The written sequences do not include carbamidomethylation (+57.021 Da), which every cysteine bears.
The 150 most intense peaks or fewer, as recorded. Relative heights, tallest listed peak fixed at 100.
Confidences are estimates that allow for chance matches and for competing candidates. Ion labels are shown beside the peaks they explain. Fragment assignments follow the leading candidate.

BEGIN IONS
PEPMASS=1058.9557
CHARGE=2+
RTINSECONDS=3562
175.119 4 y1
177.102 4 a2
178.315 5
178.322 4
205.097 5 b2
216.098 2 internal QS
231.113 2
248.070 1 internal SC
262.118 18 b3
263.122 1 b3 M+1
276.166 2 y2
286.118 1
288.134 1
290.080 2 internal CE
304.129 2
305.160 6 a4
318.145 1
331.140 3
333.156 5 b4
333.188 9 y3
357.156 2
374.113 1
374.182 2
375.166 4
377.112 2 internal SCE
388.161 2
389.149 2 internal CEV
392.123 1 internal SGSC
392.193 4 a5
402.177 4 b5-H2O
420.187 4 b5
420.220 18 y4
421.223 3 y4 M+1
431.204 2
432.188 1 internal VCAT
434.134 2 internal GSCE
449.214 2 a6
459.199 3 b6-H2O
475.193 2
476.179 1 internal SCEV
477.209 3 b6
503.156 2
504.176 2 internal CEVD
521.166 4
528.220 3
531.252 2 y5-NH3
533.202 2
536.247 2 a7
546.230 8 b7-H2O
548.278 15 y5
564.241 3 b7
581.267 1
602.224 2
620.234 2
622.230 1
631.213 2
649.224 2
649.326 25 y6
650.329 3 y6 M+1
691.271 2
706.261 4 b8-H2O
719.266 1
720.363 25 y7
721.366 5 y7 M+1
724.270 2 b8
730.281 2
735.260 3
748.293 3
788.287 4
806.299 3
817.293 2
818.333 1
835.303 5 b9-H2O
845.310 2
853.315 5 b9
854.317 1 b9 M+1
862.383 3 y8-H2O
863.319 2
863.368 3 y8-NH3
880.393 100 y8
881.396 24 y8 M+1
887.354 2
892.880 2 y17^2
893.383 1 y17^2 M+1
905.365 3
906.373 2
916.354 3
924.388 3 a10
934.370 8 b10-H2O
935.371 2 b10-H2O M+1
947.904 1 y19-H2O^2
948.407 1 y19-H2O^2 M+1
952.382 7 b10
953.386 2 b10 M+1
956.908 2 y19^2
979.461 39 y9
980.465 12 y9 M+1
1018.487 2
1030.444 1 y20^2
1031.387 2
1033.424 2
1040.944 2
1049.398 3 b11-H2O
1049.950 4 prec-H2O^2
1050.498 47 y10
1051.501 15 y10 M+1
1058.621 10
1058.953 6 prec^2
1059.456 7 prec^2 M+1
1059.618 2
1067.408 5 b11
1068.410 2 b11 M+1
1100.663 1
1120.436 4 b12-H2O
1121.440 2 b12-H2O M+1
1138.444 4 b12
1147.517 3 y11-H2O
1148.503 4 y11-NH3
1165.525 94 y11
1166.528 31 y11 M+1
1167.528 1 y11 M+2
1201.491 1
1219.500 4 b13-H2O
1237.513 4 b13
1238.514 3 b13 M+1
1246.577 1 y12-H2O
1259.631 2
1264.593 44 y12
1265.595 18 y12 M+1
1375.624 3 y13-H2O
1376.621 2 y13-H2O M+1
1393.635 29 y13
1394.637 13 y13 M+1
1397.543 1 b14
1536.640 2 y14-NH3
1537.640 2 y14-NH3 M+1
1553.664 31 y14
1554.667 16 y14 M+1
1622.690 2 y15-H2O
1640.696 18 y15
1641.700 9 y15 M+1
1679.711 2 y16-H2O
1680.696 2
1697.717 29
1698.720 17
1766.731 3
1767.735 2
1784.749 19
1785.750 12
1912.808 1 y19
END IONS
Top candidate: GFGASGSCEVDAVCATQSGTR
P(correct): 0.99
Other contenders: none close
Modifications: only the fixed ones
Chemical formula: C83H133N27O34S2
Theoretical neutral mass: 2115.8950 Da
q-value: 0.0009
Neutral mass: 2115.897 Da
Cleavage: one end was not made by the enzyme
Residues whose order the peaks leave open: none

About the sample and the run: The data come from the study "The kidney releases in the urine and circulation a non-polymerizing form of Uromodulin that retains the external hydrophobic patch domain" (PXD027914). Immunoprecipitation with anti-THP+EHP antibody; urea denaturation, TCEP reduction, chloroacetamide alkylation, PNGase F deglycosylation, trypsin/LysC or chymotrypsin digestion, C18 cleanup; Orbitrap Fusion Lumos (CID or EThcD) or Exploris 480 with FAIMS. Sample details: organism: Homo sapiens; method: Orbitrap Fusion Lumos, trypsin digest, EThcD. For digestion, trypsin was used. The experiment used HCD for fragmentation.